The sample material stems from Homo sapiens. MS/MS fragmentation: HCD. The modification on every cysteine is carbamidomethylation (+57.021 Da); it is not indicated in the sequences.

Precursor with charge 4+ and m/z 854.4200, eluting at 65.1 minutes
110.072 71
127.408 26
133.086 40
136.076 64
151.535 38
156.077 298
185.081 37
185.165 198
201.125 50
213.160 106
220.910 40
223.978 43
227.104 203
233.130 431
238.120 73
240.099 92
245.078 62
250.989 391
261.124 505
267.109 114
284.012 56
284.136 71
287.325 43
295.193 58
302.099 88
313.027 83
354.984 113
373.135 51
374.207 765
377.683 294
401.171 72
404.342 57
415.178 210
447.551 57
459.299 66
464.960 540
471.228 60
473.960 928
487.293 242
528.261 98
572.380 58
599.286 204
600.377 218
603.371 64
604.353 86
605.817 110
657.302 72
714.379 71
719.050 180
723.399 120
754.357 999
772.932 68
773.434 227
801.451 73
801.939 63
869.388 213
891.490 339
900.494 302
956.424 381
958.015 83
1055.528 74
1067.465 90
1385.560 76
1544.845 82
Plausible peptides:
* PYLLISTQIRMEVGPTMVGDEQSDPELMQH, 0.99
Modified residues: none; Mass error: +6.0 ppm; Intensity explained: 63%; Cleavages seen: 17 of 29; Species: Homo sapiens
Annotation: 754.357 = y(6), 374.207 = b(3), 261.124 = b(2), 233.130 = a(2), 956.424 = y(8), 891.490 = b(16)-H2O(2+), 900.494 = b(16)(2+), 156.077 = y(1), 377.683 = y(6)(2+), 487.293 = b(4), 600.377 = b(5), 869.388 = y(7), 415.178 = y(3), 599.286 = internal PELMQ, 227.104 = internal PE, 723.399 = b(12)(2+), 267.109 = y(2)-NH3, 528.261 = y(4), 302.099 = internal GDE, 1544.845 = b(13), 1385.560 = y(12), 801.451 = b(14)(2+), 657.302 = y(5), 401.171 = internal VGDE, 284.136 = y(2), 110.072 = imm(H), 772.932 = b(13)(2+), 459.299 = a(4), 136.076 = imm(Y), 245.078 = internal DE, 471.228 = internal PELM, 572.380 = a(5), 373.135 = internal DEQ, 201.125 = internal IS